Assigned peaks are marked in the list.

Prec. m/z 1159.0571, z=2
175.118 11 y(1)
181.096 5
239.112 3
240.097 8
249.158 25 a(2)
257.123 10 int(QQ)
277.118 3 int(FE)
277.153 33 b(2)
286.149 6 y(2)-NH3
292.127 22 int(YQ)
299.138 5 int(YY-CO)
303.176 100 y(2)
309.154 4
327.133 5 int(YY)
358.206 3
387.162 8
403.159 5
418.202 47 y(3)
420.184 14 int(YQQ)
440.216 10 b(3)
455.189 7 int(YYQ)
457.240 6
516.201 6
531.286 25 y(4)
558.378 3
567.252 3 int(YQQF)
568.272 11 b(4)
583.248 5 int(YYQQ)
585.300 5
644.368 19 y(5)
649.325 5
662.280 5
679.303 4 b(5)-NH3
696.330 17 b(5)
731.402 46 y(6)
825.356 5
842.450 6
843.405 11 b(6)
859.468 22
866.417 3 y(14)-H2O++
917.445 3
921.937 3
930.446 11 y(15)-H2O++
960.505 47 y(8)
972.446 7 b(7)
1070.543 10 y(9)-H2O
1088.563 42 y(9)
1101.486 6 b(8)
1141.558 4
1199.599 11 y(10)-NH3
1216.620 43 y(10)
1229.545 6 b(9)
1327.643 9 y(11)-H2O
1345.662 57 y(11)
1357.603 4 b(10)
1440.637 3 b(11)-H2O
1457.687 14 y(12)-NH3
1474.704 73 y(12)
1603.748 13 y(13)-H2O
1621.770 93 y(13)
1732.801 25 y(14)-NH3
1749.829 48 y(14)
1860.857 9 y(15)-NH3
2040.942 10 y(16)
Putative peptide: IYYQQFEEQQTQSLIDQR
Probability correct: 99%
Mods: none
Elemental formula: C102H153N27O35
Error: -1.1 ppm
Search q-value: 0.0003
Order taken from the database: I1-Y2, T11-Q12

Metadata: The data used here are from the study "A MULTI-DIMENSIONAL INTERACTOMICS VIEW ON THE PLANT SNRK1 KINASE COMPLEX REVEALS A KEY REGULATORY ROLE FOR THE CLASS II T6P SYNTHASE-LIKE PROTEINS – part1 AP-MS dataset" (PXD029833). Organism(s): Arabidopsis thaliana. Digestion protease: trypsin.